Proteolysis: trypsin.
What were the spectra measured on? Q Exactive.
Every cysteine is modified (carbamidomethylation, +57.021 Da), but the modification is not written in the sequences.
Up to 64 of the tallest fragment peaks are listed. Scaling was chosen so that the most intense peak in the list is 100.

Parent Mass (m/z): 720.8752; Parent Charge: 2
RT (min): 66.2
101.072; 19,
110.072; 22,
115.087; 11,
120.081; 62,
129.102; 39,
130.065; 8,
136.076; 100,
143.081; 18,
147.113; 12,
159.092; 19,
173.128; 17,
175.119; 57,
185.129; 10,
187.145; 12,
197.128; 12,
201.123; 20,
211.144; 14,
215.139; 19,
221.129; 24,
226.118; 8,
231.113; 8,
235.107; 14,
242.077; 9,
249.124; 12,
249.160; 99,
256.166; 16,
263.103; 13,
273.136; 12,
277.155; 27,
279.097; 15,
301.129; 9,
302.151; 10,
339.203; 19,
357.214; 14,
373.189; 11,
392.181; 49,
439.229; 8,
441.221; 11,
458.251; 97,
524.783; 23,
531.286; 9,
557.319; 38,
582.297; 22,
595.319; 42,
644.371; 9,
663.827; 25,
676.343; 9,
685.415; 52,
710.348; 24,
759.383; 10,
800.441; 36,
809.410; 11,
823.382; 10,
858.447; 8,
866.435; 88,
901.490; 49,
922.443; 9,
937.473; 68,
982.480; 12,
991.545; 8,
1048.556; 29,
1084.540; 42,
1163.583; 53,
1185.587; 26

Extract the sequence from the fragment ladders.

Precursor at m/z 720.8752 and 2+, hence neutral mass 1439.736 Da.

y ladder as read from the C-terminus, with water plus a proton (19.018) as the base:
y1 175.119: +156.101 = R
y3 439.229: +264.110 = a gap (could be T + Y, in either order)
y ion 595.319: +156.090 = a gap (could be R, or G + V, in either order)
y ion 710.348: +115.029 = D
y ion 809.410: +99.062 = V
y ion 866.435: +57.025 = G
y ion 937.473: +71.038 = A
y ion 1084.540: +147.067 = F
y ion 1185.587: +101.047 = T
From the last y ion up to MH+: 255.16 = a gap (could be R + V, in either order)

b series, N-terminal end first, starting from the mass of a proton (1.007):
b2 143.081: +142.074 = maybe A + A
b3 256.166: +113.085 = L/I
b4 357.214: +101.048 = T

That gives <gap 142.074>LTFAGVD<gap 156.090><gap 264.110>R; these steps do not settle the rest. I and L are not distinguished.

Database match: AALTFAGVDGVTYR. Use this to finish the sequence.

Gap 142.074 -> AA (142.074)
Gap 156.090 -> GV (156.090)
Gap 264.110 -> TY (264.111)
Its calculated mass is 1439.741 Da, and the precursor gives 1439.736.

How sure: high
Peak labels: 115.087 a2; 120.081 immonium F; 136.076 immonium Y; 143.081 b2; 175.119 y1; 256.166 b3; 339.203 b4-18; 357.214 b4; 439.229 y3; 595.319 y5; 710.348 y6; 809.410 y7; 866.435 y8; 937.473 y9; 1084.540 y10; 1185.587 y11
Probable second peptide in the scan: LYDFTDKVPWR, charge 2, m/z 720.37; its peaks: 277.155 b2; 392.181 b3; 458.251 y3; 557.319 y4; 685.415 y5; 800.441 y6; 901.490 y7; 1048.556 y8; 1163.583 y9